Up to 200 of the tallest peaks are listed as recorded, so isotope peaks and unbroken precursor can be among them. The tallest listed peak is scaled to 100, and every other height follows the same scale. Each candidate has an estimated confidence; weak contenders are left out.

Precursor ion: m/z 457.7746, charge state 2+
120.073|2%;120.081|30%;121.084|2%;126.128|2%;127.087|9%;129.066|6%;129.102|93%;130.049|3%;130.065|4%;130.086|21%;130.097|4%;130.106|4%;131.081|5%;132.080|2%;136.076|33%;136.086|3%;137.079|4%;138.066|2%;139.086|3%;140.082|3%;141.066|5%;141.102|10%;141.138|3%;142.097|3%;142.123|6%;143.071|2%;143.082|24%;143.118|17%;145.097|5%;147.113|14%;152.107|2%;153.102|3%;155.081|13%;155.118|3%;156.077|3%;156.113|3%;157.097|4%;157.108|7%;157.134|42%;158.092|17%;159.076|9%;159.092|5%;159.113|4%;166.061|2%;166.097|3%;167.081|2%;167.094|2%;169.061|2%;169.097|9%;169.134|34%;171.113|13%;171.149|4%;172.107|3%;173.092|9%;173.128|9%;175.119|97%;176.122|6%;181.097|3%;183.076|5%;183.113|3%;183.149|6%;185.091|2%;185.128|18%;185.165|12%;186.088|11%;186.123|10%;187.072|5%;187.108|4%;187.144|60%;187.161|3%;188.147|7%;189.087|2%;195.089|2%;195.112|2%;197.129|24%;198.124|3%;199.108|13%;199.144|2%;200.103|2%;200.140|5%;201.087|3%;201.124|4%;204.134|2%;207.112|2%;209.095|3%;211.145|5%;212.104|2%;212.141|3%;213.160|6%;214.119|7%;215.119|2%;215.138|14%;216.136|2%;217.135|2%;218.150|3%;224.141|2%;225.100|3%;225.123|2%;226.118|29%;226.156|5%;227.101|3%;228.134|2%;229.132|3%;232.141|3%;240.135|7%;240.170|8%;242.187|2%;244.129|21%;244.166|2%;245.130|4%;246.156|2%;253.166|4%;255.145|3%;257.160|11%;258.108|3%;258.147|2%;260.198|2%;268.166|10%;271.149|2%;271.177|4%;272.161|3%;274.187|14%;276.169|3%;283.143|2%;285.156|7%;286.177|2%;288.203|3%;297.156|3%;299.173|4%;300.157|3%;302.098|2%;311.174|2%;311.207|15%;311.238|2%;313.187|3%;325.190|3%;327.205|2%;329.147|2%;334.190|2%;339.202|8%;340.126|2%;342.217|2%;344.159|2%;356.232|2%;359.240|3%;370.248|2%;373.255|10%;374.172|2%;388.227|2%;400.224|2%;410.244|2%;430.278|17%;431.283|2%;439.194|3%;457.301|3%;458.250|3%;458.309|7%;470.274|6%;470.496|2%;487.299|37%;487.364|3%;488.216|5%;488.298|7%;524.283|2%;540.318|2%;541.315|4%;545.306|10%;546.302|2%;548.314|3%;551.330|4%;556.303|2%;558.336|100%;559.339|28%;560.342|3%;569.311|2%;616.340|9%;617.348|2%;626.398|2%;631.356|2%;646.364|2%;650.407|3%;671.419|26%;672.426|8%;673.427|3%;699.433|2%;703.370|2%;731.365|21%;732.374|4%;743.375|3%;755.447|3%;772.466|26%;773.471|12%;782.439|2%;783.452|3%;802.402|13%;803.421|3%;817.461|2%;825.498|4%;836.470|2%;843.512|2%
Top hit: AATIANVVR [confident, 99%]
Theoretical neutral mass: 913.5345 Da
Precursor mass error: +0.1 ppm
Share of listed intensity explained: 35%
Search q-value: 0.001
Measured neutral mass: 913.535 Da
Order not shown by the fragments: none
What each peak is:
558.336	y5
175.119	y1
487.299	y4
226.118	b3-H2O
559.339	y5 isotope
772.466	y7
671.419	y6
143.082	b2
244.129	b3
158.092	y1-NH3
274.187	y2
773.471	y7 isotope
257.160	y2-NH3
373.255	y3
268.166	internal-ATI-H2O
672.426	y6 isotope
339.202	b4-H2O
285.156	internal-ANV
488.298	y4 isotope
157.108	y1-H2O
470.274	y4-NH3
176.122	y1 isotope
541.315	y5-NH3
299.173	internal-IAN
245.130	b3 isotope
825.498	y8-H2O
673.427	y6 2nd isotope
313.187	internal-NVV
560.342	y5 2nd isotope
755.447	y7-NH3
216.136	a3
410.244	b5-H2O
524.283	b6-H2O
356.232	y3-NH3
286.177	internal-ATI

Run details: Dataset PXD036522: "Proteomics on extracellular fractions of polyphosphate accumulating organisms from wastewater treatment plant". An enrichment culture of polyphosphate accumulating organisms (dominated by Ca. Accumulibacter and Dechloromonas) was grown in an anaerobic-aerobic sequencing batch reactor simulating enhanced biological phosphate removal. The carbon source was switched to uniformly 13C-labelled acetate for 32 cycles (8 days), and biomass was sampled at the end of aerobic phases to follow 13C incorporation into extracellular polymeric substance proteins and estimate protein turnover. The sample: organism: polyphosphate accumulating organism enrichment (Ca. Accumulibacter, Dechloromonas); material: extracellular polymeric substances of enrichment biomass; treatment: 13C-acetate labelling; medium: mineral medium with acetate and yeast extract; setting: anaerobic-aerobic sequencing batch reactor, end of aerobic phase; extract: alkaline EPS extraction (0.1 M NaOH, 80 °C). Protein cleavage by trypsin. Spectra were recorded on Q Exactive using HCD fragmentation.